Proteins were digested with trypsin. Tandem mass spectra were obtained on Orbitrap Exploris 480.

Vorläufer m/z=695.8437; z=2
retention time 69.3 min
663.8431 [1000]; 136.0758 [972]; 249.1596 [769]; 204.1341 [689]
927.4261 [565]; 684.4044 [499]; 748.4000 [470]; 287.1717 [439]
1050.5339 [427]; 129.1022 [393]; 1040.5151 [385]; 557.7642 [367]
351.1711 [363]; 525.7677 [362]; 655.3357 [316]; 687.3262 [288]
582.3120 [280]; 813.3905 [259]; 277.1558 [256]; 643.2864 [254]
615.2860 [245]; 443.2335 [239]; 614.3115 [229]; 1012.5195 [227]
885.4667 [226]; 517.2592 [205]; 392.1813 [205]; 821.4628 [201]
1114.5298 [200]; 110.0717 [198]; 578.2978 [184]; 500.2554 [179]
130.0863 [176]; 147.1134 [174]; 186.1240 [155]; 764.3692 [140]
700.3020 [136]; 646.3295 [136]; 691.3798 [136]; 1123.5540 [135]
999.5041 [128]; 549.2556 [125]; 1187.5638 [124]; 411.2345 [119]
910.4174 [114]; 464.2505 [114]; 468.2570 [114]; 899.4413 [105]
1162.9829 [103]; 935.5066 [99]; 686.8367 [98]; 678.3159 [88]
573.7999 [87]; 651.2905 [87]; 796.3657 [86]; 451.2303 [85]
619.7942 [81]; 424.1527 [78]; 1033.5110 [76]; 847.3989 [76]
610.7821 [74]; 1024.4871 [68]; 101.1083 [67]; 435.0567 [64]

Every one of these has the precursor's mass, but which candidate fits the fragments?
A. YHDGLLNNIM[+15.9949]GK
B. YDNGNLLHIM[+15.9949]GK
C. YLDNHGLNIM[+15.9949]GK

Option C: YLDNHGLNIM[+15.9949]GK. How many b and y ions match? 10 for A, 8 for B and 22 for C.

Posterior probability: 99%
Peak assignments: 101.11 (imm. K) | 110.07 (imm. H) | 129.10 (y(1)-H2O) | 130.09 (y(1)-NH3) | 136.08 (imm. Y) | 147.11 (y(1)) | 186.12 (y(2)-H2O) | 204.13 (y(2)) | 249.16 (a(2)) | 277.16 (b(2)) | 287.17 (y(3)-CH4SO) | 351.17 (y(3)) | 392.18 (b(3)) | 411.23 (y(8)-CH4SO^2) | 443.23 (y(8)^2) | 464.25 (y(4)) | 468.26 (y(9)-CH4SO^2) | 500.26 (y(9)^2) | 525.77 (y(10)-CH4SO^2) | 549.26 (y(10)-NH3^2) | 557.76 (y(10)^2) | 578.30 (y(5)) | 582.31 (y(11)-CH4SO^2) | 614.31 (y(11)^2) | 615.29 (a(5)) | 643.29 (b(5)) | 663.84 (precursor-CH4SO^2) | 684.40 (y(7)-CH4SO) | 686.84 (precursor-H2O^2) | 687.33 (precursor-NH3^2) | 691.38 (y(6)) | 700.30 (b(6)) | 748.40 (y(7)) | 796.37 (b(7)-NH3) | 813.39 (b(7)) | 821.46 (y(8)-CH4SO) | 885.47 (y(8)) | 899.44 (a(8)) | 910.42 (b(8)-NH3) | 927.43 (b(8)) | 935.51 (y(9)-CH4SO) | 999.50 (y(9)) | 1012.52 (a(9)) | 1040.52 (b(9)) | 1050.53 (y(10)-CH4SO) | 1114.53 (y(10)) | 1123.55 (b(10)-CH4SO) | 1187.56 (b(10))